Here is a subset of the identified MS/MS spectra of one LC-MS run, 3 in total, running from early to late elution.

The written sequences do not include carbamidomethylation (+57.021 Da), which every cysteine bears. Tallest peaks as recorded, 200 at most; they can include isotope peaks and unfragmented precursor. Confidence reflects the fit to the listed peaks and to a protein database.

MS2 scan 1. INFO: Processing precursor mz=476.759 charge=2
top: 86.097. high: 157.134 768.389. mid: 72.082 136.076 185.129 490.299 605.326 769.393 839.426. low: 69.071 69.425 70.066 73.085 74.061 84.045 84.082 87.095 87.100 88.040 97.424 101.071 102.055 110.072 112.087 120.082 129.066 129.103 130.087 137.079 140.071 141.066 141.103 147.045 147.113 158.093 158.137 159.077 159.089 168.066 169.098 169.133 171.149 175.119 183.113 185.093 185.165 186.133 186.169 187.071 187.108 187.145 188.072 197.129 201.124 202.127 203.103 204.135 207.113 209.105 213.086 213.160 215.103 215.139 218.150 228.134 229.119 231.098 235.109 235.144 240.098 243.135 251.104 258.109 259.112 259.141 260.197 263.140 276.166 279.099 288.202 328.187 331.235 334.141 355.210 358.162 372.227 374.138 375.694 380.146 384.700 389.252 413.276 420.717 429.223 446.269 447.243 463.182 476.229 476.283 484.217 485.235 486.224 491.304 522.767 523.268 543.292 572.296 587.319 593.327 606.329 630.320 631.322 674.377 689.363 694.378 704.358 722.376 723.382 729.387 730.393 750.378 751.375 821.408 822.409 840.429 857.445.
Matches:
1. IAYDTLTR (0.99)
Monoisotopic mass: 951.5025 Da
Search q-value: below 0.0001
Peak annotations:
m/z 175.119: y1 +R
m/z 276.166: y2 +T
m/z 389.252: y3 +L
m/z 490.299: y4 +T
m/z 605.326: y5 +D
m/z 768.389: y6 +Y
m/z 384.700: y6++
m/z 839.426: y7 +A
m/z 185.129: b2 +IA
m/z 158.093: y1-NH3
m/z 259.141: y2-NH3
m/z 372.227: y3-NH3
m/z 587.319: y5-H2O
m/z 750.378: y6-H2O
m/z 375.694: y6-H2O++
m/z 157.134: a2
m/z 187.145: internal TL-CO
m/z 197.129: internal TL-H2O
m/z 207.113: internal AY-CO
m/z 215.139: internal TL
m/z 235.109: internal AY
m/z 251.104: internal YD-CO
m/z 279.099: internal YD
m/z 380.146: internal YDT
m/z 74.061: Imm-T
m/z 86.097: Imm-L/I
m/z 88.040: Imm-D
m/z 112.087: Imm-R-NH3
m/z 136.076: Imm-Y
m/z 87.100: Imm-L/I isotope
m/z 137.079: Imm-Y isotope
m/z 158.137: a2 isotope
m/z 186.133: b2 isotope
m/z 491.304: y4 isotope
m/z 606.329: y5 isotope
m/z 751.375: y6-H2O isotope
m/z 769.393: y6 isotope
m/z 840.429: y7 isotope
Likely interfering peptide: LVDIEQVSSTHAK/3 at m/z 476.26, with y1 147.113, b2 213.160, y2 218.150, b3 328.187, y3 355.210, y5 543.292, y6 630.320, y7 729.387, y8 857.445

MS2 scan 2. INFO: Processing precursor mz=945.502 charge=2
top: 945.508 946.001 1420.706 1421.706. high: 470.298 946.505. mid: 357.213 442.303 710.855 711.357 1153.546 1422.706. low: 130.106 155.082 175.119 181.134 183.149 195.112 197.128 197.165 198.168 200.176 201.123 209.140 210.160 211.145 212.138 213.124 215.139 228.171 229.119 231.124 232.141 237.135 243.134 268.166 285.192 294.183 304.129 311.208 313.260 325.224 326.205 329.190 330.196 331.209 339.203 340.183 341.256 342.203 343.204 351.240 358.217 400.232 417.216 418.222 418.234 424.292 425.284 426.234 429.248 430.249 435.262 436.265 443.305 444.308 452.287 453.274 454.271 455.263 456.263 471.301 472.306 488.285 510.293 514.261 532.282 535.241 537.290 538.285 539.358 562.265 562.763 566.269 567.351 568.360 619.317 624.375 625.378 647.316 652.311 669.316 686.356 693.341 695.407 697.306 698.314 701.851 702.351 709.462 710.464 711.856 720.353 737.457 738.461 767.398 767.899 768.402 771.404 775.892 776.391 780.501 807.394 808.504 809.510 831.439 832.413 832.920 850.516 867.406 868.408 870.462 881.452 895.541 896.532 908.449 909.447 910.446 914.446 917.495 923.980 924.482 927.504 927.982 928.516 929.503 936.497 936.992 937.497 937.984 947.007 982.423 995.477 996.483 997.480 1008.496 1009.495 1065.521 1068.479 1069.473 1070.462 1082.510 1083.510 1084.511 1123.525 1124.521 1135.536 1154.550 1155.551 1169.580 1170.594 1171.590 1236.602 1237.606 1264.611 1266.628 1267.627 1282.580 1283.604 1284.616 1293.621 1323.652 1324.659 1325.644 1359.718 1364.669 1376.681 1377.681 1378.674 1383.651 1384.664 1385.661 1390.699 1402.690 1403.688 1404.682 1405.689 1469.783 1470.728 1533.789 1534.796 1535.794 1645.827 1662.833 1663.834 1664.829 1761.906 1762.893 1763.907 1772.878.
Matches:
1. KVEIPGLASSTSTSNSVGR (0.99)
Monoisotopic mass: 1888.9854 Da
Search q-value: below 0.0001
Protein's organism: Photorhabdus laumondii
Peak annotations:
m/z 175.119: y1 +R
m/z 232.141: y2 +G
m/z 331.209: y3 +V
m/z 532.282: y5 +NS
m/z 619.317: y6 +S
m/z 807.394: y8 +ST
m/z 908.449: y9 +T
m/z 995.477: y10 +S
m/z 1082.510: y11 +S
m/z 1153.546: y12 +A
m/z 1266.628: y13 +L
m/z 1323.652: y14 +G
m/z 1420.706: y15 +P
m/z 710.855: y15++
m/z 1533.789: y16 +I
m/z 767.398: y16++
m/z 1662.833: y17 +E
m/z 1761.906: y18 +V
m/z 881.452: y18++
m/z 228.171: b2 +KV
m/z 357.213: b3 +E
m/z 470.298: b4 +I
m/z 567.351: b5 +P
m/z 624.375: b6 +G
m/z 737.457: b7 +L
m/z 400.232: y4-H2O
m/z 1135.536: y12-H2O
m/z 1402.690: y15-H2O
m/z 1403.688: y15-NH3
m/z 701.851: y15-H2O++
m/z 210.160: b2-H2O
m/z 211.145: b2-NH3
m/z 339.203: b3-H2O
m/z 452.287: b4-H2O
m/z 453.274: b4-NH3
m/z 200.176: a2
m/z 442.303: a4
m/z 539.358: a5
m/z 709.462: a7
m/z 936.497: parent-H2O++
m/z 936.992: parent-NH3++
m/z 945.508: parent++
m/z 155.082: internal PG
m/z 201.123: internal VE-CO
m/z 215.139: internal EI-CO
m/z 229.119: internal VE
m/z 243.134: internal EI
m/z 268.166: internal IPG
m/z 340.183: internal EIP
m/z 342.203: internal VEI
m/z 426.234: internal PGLAS
m/z 343.204: internal VEI isotope
m/z 358.217: b3 isotope
m/z 443.305: a4 isotope
m/z 444.308: a4 2nd isotope
m/z 454.271: b4-NH3 isotope
m/z 471.301: b4 isotope
m/z 472.306: b4 2nd isotope
m/z 568.360: b5 isotope
m/z 625.378: b6 isotope
m/z 702.351: y15-H2O++ isotope
m/z 710.464: a7 isotope
m/z 711.357: y15++ isotope
m/z 711.856: y15++ 2nd isotope
m/z 738.461: b7 isotope
m/z 767.899: y16++ isotope
m/z 768.402: y16++ 2nd isotope
m/z 909.447: y9 isotope
m/z 910.446: y9 2nd isotope
m/z 937.497: parent-NH3++ isotope
m/z 937.984: parent-NH3++ 2nd isotope
m/z 946.001: parent++ isotope
m/z 946.505: parent++ 2nd isotope
m/z 947.007: parent++ 3rd isotope
m/z 996.483: y10 isotope
m/z 997.480: y10 2nd isotope
m/z 1083.510: y11 isotope
m/z 1084.511: y11 2nd isotope
m/z 1154.550: y12 isotope
m/z 1155.551: y12 2nd isotope
m/z 1267.627: y13 isotope
m/z 1324.659: y14 isotope
m/z 1325.644: y14 2nd isotope
m/z 1404.682: y15-NH3 isotope
m/z 1405.689: y15-NH3 2nd isotope
m/z 1421.706: y15 isotope
m/z 1422.706: y15 2nd isotope
m/z 1534.796: y16 isotope
m/z 1535.794: y16 2nd isotope
m/z 1663.834: y17 isotope
m/z 1664.829: y17 2nd isotope
m/z 1762.893: y18 isotope
m/z 1763.907: y18 2nd isotope

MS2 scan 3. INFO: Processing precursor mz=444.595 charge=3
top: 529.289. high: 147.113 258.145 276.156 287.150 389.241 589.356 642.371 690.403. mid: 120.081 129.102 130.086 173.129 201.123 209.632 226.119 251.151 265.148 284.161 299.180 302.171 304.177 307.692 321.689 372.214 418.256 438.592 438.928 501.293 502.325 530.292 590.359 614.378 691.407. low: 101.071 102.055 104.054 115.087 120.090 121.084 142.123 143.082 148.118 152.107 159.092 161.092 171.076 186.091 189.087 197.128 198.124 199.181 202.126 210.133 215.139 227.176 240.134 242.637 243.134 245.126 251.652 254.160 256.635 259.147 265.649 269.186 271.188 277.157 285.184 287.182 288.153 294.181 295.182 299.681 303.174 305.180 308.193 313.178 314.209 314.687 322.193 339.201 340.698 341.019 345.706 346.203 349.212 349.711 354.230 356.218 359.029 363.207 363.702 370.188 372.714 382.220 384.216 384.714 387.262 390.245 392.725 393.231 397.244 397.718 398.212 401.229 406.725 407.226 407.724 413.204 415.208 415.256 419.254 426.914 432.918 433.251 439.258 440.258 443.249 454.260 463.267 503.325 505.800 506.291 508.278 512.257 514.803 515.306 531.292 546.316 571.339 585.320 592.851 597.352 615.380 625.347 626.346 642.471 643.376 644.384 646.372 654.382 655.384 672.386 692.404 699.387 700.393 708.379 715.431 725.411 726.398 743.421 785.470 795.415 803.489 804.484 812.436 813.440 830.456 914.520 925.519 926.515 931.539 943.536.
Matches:
1. FRPQLTSLIEK (0.99)
Monoisotopic mass: 1330.7609 Da
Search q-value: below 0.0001
Protein's organism: Photorhabdus laumondii
Peak annotations:
m/z 147.113: y1 +K
m/z 276.156: y2 +E
m/z 389.241: y3 +I
m/z 502.325: y4 +L
m/z 589.356: y5 +S
m/z 690.403: y6 +T
m/z 345.706: y6++
m/z 803.489: y7 +L
m/z 931.539: y8 +Q
m/z 514.803: y9++ +P
m/z 592.851: y10++ +R
m/z 304.177: b2 +FR
m/z 401.229: b3 +P
m/z 529.289: b4 +Q
m/z 265.148: b4++
m/z 642.371: b5 +L
m/z 321.689: b5++
m/z 743.421: b6 +T
m/z 372.214: b6++
m/z 830.456: b7 +S
m/z 943.536: b8 +L
m/z 129.102: y1-H2O
m/z 130.086: y1-NH3
m/z 258.145: y2-H2O
m/z 785.470: y7-H2O
m/z 914.520: y8-NH3
m/z 505.800: y9-H2O++
m/z 506.291: y9-NH3++
m/z 287.150: b2-NH3
m/z 512.257: b4-NH3
m/z 256.635: b4-NH3++
m/z 625.347: b5-NH3
m/z 313.178: b5-NH3++
m/z 725.411: b6-H2O
m/z 726.398: b6-NH3
m/z 363.207: b6-H2O++
m/z 363.702: b6-NH3++
m/z 812.436: b7-H2O
m/z 406.725: b7-H2O++
m/z 925.519: b8-H2O
m/z 463.267: b8-H2O++
m/z 501.293: a4
m/z 614.378: a5
m/z 715.431: a6
m/z 438.592: parent-H2O+++
m/z 161.092: internal TS-CO
m/z 171.076: internal TS-H2O
m/z 173.129: internal SL-CO
m/z 189.087: internal TS
m/z 197.128: internal LT-H2O
m/z 198.124: internal PQ-CO
m/z 199.181: internal LI-CO
m/z 201.123: internal SL
m/z 215.139: internal LT
m/z 226.119: internal PQ
m/z 227.176: internal LI
m/z 243.134: internal IE
m/z 254.160: internal RP
m/z 284.161: internal LTS-H2O
m/z 302.171: internal LTS
m/z 314.209: internal SLI
m/z 339.201: internal PQL
m/z 356.218: internal LIE
m/z 382.220: internal RPQ
m/z 415.256: internal LTSL
m/z 440.258: internal PQLT
m/z 443.249: internal SLIE
m/z 101.071: Imm-Q
m/z 102.055: Imm-E
m/z 120.081: Imm-F
m/z 121.084: Imm-F isotope
m/z 148.118: y1 isotope
m/z 202.126: internal SL isotope
m/z 259.147: y2-H2O isotope
m/z 265.649: b4++ isotope
m/z 277.157: y2 isotope
m/z 288.153: b2-NH3 isotope
m/z 303.174: internal LTS isotope
m/z 305.180: b2 isotope
m/z 322.193: b5++ isotope
m/z 346.203: y6++ isotope
m/z 372.714: b6++ isotope
m/z 390.245: y3 isotope
m/z 407.226: b7-H2O++ isotope
m/z 407.724: b7-H2O++ 2nd isotope
m/z 438.928: parent-H2O+++ isotope
m/z 439.258: parent-H2O+++ 2nd isotope
m/z 503.325: y4 isotope
m/z 515.306: y9++ isotope
m/z 530.292: b4 isotope
m/z 531.292: b4 2nd isotope
m/z 590.359: y5 isotope
m/z 615.380: a5 isotope
m/z 626.346: b5-NH3 isotope
m/z 643.376: b5 isotope
m/z 644.384: b5 2nd isotope
m/z 691.407: y6 isotope
m/z 692.404: y6 2nd isotope
m/z 804.484: y7 isotope
m/z 926.515: b8-H2O isotope

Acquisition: Origin (species): Photorhabdus laumondii. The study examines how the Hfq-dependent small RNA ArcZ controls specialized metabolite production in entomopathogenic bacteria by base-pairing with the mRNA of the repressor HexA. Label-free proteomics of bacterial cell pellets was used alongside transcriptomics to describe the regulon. Proteolysis was carried out with trypsin. For these measurements the instrument was Q Exactive.